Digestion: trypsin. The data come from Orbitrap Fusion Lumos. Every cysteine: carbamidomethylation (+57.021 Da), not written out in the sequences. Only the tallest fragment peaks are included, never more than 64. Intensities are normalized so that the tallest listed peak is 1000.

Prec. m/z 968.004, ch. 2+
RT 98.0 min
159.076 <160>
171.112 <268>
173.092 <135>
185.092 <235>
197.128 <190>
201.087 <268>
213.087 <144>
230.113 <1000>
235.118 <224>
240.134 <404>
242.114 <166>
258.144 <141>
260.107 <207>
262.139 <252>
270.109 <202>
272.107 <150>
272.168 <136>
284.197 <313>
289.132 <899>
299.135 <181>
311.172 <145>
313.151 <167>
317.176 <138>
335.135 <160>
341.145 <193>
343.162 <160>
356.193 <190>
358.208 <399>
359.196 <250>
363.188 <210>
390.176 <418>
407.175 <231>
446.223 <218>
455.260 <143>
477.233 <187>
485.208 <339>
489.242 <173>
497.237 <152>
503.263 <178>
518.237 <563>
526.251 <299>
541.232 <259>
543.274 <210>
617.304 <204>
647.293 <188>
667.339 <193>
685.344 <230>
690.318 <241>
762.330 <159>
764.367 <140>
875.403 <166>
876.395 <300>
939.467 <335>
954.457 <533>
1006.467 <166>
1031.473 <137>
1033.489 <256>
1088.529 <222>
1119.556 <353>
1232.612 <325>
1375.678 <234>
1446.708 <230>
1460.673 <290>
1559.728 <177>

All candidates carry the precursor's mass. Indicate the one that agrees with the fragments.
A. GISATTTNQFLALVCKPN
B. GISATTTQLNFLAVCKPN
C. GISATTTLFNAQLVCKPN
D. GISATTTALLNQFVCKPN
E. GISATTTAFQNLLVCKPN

D, peptide GISATTTALLNQFVCKPN. Counting the matched b and y ions gives 6 for A, 6 for B, 6 for C, 9 for D and 6 for E.

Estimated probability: 0.99
Peak identities:
b2: 171.112
y2-NH3: 213.087
y2: 230.113
b3-H2O: 240.134
b3: 258.144
b4-H2O: 311.172
int LNQ: 356.193
y3: 358.208
int NQF: 390.176
int FVC: 407.175
int NQFV: 489.242
int LNQF: 503.263
y4: 518.237
y5: 617.304
b8-H2O: 685.344
y6: 764.367
y7-NH3: 875.403
y8: 1006.467
y9: 1119.556